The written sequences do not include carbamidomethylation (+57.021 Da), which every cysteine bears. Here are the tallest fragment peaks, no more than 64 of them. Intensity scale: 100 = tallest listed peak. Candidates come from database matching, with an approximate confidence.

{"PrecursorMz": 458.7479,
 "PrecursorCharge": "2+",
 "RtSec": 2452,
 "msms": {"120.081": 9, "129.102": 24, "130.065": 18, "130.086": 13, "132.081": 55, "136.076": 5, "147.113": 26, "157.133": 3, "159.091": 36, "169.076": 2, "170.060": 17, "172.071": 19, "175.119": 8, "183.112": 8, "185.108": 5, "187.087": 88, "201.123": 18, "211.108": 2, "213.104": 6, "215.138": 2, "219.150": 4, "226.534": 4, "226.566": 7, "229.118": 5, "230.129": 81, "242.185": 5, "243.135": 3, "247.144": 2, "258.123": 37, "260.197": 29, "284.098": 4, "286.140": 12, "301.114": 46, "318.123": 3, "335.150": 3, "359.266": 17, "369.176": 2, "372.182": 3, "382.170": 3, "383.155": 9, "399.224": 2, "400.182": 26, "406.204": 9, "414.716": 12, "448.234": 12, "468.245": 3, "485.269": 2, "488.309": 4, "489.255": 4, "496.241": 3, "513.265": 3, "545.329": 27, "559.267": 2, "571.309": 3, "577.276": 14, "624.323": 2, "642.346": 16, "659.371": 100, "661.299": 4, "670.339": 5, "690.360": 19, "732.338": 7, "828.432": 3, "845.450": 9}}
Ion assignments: 129.102: y1-H2O, 130.086: y1-NH3, 147.113: y1, 159.091: immonium W, 172.071: NG internal, 201.123: EV-CO internal, 211.108: EV-H2O internal, 229.118: EV internal, 230.129: a2, 242.185: y2-H2O, 258.123: b2, 260.197: y2, 286.140: GEV internal, 301.114: NGE internal, 359.266: y3, 399.224: GEVL internal, 400.182: NGEV internal, 414.716: y7-NH3(2+), 488.309: y4, 545.329: y5, 642.346: y6-NH3, 659.371: y6, 828.432: y7-NH3, 845.450: y7
Call: AWNGEVLK
Reliability: confident
Mass error: -0.2 ppm
Explained intensity: 61%
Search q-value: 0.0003
Order not fixed by the main ion series: none

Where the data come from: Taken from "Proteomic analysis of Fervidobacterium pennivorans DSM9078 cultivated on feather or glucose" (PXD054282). Species of origin: Fervidobacterium pennivorans DSM 9078. Sample conditions: strain: DSM 9078; genome: CP003260. Enzyme: trypsin. Instrument: Orbitrap Exploris 480.